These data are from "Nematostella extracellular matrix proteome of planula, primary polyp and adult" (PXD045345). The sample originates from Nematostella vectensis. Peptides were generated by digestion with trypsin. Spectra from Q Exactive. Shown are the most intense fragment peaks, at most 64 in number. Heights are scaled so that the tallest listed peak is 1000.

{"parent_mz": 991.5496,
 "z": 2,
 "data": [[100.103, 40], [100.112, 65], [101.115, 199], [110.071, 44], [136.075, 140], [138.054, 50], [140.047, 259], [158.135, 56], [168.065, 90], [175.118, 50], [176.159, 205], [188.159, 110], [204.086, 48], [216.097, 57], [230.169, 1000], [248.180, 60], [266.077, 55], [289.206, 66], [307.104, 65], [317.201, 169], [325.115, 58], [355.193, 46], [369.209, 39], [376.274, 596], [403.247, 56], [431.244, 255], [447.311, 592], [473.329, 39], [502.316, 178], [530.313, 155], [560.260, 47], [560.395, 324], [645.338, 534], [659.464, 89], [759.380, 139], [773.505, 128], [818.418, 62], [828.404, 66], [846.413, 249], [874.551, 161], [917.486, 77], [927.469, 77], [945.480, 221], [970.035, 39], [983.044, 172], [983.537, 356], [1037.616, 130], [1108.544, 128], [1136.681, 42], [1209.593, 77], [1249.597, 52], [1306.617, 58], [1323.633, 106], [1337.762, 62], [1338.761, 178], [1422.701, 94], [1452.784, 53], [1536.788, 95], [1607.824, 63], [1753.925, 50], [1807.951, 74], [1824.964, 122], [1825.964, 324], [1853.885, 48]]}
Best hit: [+229.1629]-SNVDNSVYTNVIAK[+229.1629] - 0.99
PTMs: a TMT 6/10/11-plex tag on the N-terminus and a TMT 6/10/11-plex tag on K14
Precursor mass error: -2.0 ppm
Explained intensity: 71%
Cleavages seen: 13 of 13
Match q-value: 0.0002
From protein: Protein-glucosylgalactosylhydroxylysine glucosidase (NEMVEDRAFT_v1g21500, A7S9D0)
Species: Nematostella vectensis
Order not shown by the fragments: none
Labelled peaks: 136.075 = immonium Y, 216.097 = int TN, 230.169 = whole tag, 289.206 = a1, 317.201 = b1, 376.274 = y1, 403.247 = a2, 431.244 = b2, 447.311 = y2, 502.316 = a3, 530.313 = b3, 560.395 = y3, 645.338 = b4, 659.464 = y4, 759.380 = b5, 773.505 = y5, 818.418 = a6, 828.404 = b6-H2O, 846.413 = b6, 874.551 = y6, 917.486 = a7, 927.469 = b7-H2O, 945.480 = b7, 983.044 = prec-NH3++, 983.537 = prec-NH3++ isotope, 1037.616 = y7, 1108.544 = b8, 1136.681 = y8, 1209.593 = b9, 1306.617 = b10-NH3, 1323.633 = b10, 1337.762 = y10, 1422.701 = b11, 1452.784 = y11